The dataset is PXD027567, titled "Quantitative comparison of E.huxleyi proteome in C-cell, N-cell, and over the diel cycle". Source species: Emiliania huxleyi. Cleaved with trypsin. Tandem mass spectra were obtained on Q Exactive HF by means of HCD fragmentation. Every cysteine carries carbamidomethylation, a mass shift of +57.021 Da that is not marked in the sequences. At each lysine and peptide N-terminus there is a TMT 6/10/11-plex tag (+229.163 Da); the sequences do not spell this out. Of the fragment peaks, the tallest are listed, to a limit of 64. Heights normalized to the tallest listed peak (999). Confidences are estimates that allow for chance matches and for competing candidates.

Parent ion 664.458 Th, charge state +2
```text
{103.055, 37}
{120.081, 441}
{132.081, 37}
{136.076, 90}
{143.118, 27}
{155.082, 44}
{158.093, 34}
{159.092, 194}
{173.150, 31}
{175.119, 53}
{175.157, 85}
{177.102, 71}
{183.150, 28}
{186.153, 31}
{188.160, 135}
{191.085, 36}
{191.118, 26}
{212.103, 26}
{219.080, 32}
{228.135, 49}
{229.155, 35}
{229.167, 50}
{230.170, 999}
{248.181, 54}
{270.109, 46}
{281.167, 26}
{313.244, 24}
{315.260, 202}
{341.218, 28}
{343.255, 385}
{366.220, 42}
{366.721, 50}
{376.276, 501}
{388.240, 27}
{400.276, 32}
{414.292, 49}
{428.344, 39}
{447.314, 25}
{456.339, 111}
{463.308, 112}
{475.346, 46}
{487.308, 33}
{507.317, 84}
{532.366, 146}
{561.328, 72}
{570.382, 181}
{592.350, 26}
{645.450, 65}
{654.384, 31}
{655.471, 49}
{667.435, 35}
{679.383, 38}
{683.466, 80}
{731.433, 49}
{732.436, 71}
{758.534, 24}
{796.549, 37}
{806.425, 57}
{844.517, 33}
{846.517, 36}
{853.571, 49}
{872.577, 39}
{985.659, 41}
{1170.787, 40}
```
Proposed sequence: LLNLLGVK
Confidence: 99%
Monoisotopic mass: 1326.9005 Da; Residues the ladder does not order: none
Peaks accounted for:
| m/z | ion |
|---|---|
| 376.276 | y1+ |
| 475.346 | y2+ |
| 532.366 | y3+ |
| 645.450 | y4+ |
| 758.534 | y5+ |
| 872.577 | y6+ |
| 985.659 | y7+ |
| 343.255 | b1+ |
| 456.339 | b2+ |
| 570.382 | b3+ |
| 683.466 | b4+ |
| 796.549 | b5+ |
| 853.571 | b6+ |
| 315.260 | a1+ |
| 428.344 | a2+ |
| 655.471 | a4+ |
| 341.218 | int(LNL) |
| 230.170 | tag ion |
Likely also present: LAM(+15.99)LGIM(+15.99)AFVSESK (3+), giving b2+ 414.292, y2+ 463.308, b3+ 561.328, y3+ 592.350, y4+ 679.383, b5+ 731.433, b6+ 844.517